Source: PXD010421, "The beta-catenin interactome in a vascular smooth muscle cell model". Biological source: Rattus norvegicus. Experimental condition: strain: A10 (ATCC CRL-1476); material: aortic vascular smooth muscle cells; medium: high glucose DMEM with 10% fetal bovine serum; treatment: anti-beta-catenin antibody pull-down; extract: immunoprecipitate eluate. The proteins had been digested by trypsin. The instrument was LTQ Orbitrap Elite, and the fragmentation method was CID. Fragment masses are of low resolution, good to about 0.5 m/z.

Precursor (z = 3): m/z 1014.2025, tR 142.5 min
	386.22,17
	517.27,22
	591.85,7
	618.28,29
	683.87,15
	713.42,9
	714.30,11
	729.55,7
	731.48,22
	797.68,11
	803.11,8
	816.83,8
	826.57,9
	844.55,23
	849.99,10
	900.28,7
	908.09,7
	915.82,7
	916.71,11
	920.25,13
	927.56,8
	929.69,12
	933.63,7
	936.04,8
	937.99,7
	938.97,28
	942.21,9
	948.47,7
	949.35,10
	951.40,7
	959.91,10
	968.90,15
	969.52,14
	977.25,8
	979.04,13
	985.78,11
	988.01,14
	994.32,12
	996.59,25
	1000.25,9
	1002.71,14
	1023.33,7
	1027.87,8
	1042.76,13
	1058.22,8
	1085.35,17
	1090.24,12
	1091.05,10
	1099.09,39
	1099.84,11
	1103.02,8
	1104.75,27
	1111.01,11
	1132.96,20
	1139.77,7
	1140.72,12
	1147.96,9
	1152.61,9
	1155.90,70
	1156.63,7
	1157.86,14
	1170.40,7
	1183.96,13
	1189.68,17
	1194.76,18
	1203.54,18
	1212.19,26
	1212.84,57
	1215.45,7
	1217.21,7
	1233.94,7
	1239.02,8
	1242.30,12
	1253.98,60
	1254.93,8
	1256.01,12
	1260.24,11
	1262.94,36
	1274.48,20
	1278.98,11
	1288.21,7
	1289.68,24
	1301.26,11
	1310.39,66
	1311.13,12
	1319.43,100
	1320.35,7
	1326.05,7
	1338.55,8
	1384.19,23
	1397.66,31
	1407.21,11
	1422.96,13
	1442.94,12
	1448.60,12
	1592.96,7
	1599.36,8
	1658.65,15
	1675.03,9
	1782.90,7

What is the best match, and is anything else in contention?
#1 SC[+57.0215]TDAELLLHPELLSQEFLLLTLEQK: very strong

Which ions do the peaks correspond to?
* 386.22 = y3-H2O
* 517.27 = y4
* 618.28 = y5
* 683.87 = b12++
* 713.42 = y6-H2O
* 731.48 = y6
* 826.57 = y7-H2O
* 844.55 = y7
* 942.21 = y16-H2O++
* 951.40 = y16++
* 968.90 = b17++
* 1042.76 = b18++
* 1090.24 = b19-H2O++
* 1099.09 = b19++
* 1104.75 = y9
* 1132.96 = y19++
* 1140.72 = b10
* 1155.90 = b20++
* 1189.68 = y20++
* 1212.19 = b21++
* 1233.94 = y10
* 1253.98 = y21++
* 1262.94 = b22++
* 1289.68 = y22++
* 1310.39 = b23-H2O++
* 1319.43 = b23++
* 1384.19 = b24++
* 1397.66 = y24++
* 1448.60 = y12
* 1592.96 = b14
* 1675.03 = y14

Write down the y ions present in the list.
y4, y5, y6, y7, y9, y10, y12, y14, y16, y19, y20, y21, y22 and y24.

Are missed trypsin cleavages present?
None present.

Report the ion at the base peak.
m/z 1319.43 corresponds to b23++, i.e. the first 23 residues (SCTDAELLLHPELLSQEFLLLTL), charge 2+.